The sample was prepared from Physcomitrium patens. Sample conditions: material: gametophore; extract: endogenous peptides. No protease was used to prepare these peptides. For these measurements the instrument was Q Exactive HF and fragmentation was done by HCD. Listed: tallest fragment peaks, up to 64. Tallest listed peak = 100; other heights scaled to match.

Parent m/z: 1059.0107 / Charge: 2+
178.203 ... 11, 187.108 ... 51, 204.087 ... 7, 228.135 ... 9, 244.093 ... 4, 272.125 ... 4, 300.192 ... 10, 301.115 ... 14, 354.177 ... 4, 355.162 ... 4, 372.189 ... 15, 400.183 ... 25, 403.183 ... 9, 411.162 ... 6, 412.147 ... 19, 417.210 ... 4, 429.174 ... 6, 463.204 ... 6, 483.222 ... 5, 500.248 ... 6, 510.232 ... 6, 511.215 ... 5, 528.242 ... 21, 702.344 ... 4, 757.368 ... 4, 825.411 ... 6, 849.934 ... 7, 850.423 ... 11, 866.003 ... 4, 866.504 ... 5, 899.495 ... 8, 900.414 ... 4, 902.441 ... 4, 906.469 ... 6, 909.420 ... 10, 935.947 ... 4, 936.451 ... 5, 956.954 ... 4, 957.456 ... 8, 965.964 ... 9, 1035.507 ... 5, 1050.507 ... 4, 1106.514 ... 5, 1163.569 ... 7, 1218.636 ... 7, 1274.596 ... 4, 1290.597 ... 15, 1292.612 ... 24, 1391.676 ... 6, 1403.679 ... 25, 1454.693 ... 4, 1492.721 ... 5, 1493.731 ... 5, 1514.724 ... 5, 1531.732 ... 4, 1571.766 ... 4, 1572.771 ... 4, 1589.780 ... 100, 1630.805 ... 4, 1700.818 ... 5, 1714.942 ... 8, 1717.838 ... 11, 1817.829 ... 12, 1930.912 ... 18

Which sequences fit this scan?
GAGDVQPTVEQESRSFELPA
Assignment confidence: secure

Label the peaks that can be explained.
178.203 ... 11 [unassigned], 187.108 ... 51 [y2], 204.087 ... 7 [unassigned], 228.135 ... 9 [internal-VQ], 244.093 ... 4 [internal-AGD], 272.125 ... 4 [internal-GDV], 300.192 ... 10 [y3], 301.115 ... 14 [b4], 354.177 ... 4 [unassigned], 355.162 ... 4 [unassigned], 372.189 ... 15 [a5], 400.183 ... 25 [b5], 403.183 ... 9 [unassigned], 411.162 ... 6 [unassigned], 412.147 ... 19 [unassigned], 417.210 ... 4 [unassigned], 429.174 ... 6 [unassigned], 463.204 ... 6 [unassigned], 483.222 ... 5 [unassigned], 500.248 ... 6 [a6], 510.232 ... 6 [b6-H2O], 511.215 ... 5 [b6-NH3], 528.242 ... 21 [b6], 702.344 ... 4 [unassigned], 757.368 ... 4 [unassigned], 825.411 ... 6 [b9], 849.934 ... 7 [unassigned], 850.423 ... 11 [y15-H2O^2], 866.003 ... 4 [unassigned], 866.504 ... 5 [unassigned], 899.495 ... 8 [unassigned], 900.414 ... 4 [b17-H2O^2], 902.441 ... 4 [unassigned], 906.469 ... 6 [y8], 909.420 ... 10 [b17^2], 935.947 ... 4 [unassigned], 936.451 ... 5 [b10-H2O], 956.954 ... 4 [b18-H2O^2], 957.456 ... 8 [b18-NH3^2], 965.964 ... 9 [b18^2], 1035.507 ... 5 [y9], 1050.507 ... 4 [precursor-NH3^2], 1106.514 ... 5 [unassigned], 1163.569 ... 7 [y10], 1218.636 ... 7 [unassigned], 1274.596 ... 4 [y11-H2O], 1290.597 ... 15 [unassigned], 1292.612 ... 24 [y11], 1391.676 ... 6 [y12], 1403.679 ... 25 [unassigned], 1454.693 ... 4 [b14], 1492.721 ... 5 [y13], 1493.731 ... 5 [y13 13C], 1514.724 ... 5 [unassigned], 1531.732 ... 4 [unassigned], 1571.766 ... 4 [y14-H2O], 1572.771 ... 4 [y14-H2O 13C], 1589.780 ... 100 [y14], 1630.805 ... 4 [unassigned], 1700.818 ... 5 [y15-NH3], 1714.942 ... 8 [unassigned], 1717.838 ... 11 [y15], 1817.829 ... 12 [b17], 1930.912 ... 18 [b18]

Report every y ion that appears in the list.
y2, y3, y8, y9, y10, y11, y12, y13, y14 and y15.

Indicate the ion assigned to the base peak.
It is y14 at m/z 1589.780: the last 14 residues (PTVEQESRSFELPA), charge 1+.

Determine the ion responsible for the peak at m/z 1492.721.
m/z 1492.721 = y13; the last 13 residues (TVEQESRSFELPA), charge 1+.

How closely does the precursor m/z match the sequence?
A theoretical m/z of 1059.0109 puts the error at -0.2 ppm.